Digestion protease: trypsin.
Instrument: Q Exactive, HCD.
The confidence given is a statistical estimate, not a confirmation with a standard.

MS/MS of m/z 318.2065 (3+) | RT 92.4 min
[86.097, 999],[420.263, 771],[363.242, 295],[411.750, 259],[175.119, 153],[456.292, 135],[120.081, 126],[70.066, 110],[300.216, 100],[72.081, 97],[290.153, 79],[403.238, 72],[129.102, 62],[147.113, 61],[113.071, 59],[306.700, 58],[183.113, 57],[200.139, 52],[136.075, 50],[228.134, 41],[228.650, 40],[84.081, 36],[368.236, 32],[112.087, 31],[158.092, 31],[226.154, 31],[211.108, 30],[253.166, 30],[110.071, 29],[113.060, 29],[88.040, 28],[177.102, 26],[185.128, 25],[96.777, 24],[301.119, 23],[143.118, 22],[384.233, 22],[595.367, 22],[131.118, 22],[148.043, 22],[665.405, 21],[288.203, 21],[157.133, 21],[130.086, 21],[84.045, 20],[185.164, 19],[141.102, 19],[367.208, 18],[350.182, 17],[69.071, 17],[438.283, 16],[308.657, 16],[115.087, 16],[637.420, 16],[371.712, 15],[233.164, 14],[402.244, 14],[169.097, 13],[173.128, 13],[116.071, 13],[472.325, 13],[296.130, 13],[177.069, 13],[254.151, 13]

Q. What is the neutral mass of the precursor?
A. 951.598 Da. Working: subtract the proton mass 1.00728 from the m/z, then multiply by 3.

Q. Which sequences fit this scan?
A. LNIRPALR
Assignment confidence: 99%
Other candidates: none in contention

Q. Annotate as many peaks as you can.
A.
y1	175.12
y2	288.20
y4	456.29
y4 2+	228.65
y5 2+	306.70
y6 2+	363.24
y7 2+	420.26
b2	228.13
b6	665.41
y1-NH3	158.09
y4-H2O	438.28
y5-NH3	595.37
y7-NH3 2+	411.75
b2-NH3	211.11
a2	200.14
int PA-CO	141.10
int AL-CO	157.13
int PA	169.10
int AL	185.13
int NIR	384.23
immonium P	70.07
immonium L/I	86.10
immonium R-NH3	112.09

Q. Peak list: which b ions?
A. b2 and b6.